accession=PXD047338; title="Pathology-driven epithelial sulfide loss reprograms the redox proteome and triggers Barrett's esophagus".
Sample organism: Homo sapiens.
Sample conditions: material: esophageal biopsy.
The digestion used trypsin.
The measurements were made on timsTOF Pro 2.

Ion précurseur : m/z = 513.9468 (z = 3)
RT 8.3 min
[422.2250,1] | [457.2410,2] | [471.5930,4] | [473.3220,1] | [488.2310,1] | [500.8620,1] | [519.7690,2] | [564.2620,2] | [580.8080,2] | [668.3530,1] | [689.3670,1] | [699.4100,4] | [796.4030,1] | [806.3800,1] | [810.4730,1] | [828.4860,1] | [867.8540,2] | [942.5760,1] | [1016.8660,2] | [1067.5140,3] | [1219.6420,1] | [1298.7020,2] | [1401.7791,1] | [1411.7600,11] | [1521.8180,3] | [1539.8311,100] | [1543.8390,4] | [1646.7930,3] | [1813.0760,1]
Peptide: SRERPSQPEGLRK
Certainty: 0.60
Assignments: y4 = 473.3220, y6 = 699.4100, b9 = 1067.5140, b11-H2O = 1219.6420, p = 1539.8311